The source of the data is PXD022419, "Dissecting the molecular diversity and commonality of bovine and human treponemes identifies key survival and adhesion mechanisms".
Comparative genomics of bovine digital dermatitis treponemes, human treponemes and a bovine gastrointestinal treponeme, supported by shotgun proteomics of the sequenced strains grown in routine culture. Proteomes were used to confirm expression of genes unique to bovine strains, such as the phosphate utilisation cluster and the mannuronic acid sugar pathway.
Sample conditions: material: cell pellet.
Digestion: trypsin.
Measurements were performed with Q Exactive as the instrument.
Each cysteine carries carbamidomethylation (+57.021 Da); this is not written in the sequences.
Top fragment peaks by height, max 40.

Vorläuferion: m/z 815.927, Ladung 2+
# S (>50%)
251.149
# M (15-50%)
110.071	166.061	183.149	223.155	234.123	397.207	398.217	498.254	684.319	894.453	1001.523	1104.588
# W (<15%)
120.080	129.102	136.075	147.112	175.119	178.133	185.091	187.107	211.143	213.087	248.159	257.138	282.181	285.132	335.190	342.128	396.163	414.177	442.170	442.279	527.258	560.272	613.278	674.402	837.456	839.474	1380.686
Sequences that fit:
* LHFEPIPIADYSTK (99%)
PTMs: none
Formula: C77H115N17O22
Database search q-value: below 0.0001
Interpreted peaks: 251.15: b2; 894.45: y8; 398.22: b3; 110.07: Imm-H; 1104.59: y10; 223.16: a2; 397.21: int PIAD; 684.32: y6; 183.15: int PI-CO; 498.25: y4; 136.08: Imm-Y; 285.13: int HF; 414.18: int HFE; 396.16: int HFE-H2O; 211.14: int PI; 129.10: y1-H2O; 282.18: int PIA; 1380.69: y12; 527.26: b4; 335.19: y3; 248.16: y2; 147.11: y1; 257.14: int HF-CO; 120.08: Imm-F; 613.28: y5; 560.27: int PIADY